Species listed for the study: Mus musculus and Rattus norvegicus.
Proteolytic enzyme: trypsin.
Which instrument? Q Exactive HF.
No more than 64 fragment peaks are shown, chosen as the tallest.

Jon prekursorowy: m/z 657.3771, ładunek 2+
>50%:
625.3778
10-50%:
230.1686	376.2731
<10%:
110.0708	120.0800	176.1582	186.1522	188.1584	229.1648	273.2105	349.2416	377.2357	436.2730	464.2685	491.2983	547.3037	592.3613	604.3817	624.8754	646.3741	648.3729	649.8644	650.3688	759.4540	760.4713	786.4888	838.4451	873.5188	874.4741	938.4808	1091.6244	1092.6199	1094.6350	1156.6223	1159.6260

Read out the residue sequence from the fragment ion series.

Precursor m/z 657.3771 at 2+ works out to 1312.740 Da neutral mass.

y series | from C-terminus | start H2O + H+ (19.018):
y1 376.2731: +357.2553 = K(+229.16)
y2 491.2983: +115.0252 = D
y3 604.3817: +113.0834 = L/I
How far from the last y ion to MH+? 709.37 = a gap of unknown composition

Series: b; read from: N-terminus; start: a proton (1.007):
b1 377.2357: +376.2284 = F with the terminal +229.16
b2 464.2685: +87.0328 = S
b? 938.4808: +474.2123 = a gap of unknown composition
Last b ion to whole peptide (MH+, less water): 357.26 = K(+229.16)

Given the precursor mass, the b ion at 464.2685 and the y ion at 604.3817 break bonds that are 246.10 apart: a gap, perhaps M(+15.99) + V

Combined: (+229.16)-FS{246.10}LDK(+229.16). These steps give only the mass of each gap. Read L as L or I.

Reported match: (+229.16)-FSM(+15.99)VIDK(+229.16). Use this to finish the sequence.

Gap 246.10 -> M(+15.99)V (246.104)
The whole peptide comes to 1312.747 Da, against 1312.740 measured.

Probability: 0.99
What each peak is:
  376.2731 y1
  491.2983 y2
  604.3817 y3
  377.2357 b1
  464.2685 b2
  938.4808 b6
  786.4888 y5-CH4SO
  873.5188 y6-CH4SO
  547.3037 b3-CH4SO
  646.3741 b4-CH4SO
  759.4540 b5-CH4SO
  349.2416 a1
  436.2730 a2
  625.3778 precursor-CH4SO²⁺
  648.3729 precursor-H2O²⁺
  120.0800 immonium F
  230.1686 intact tag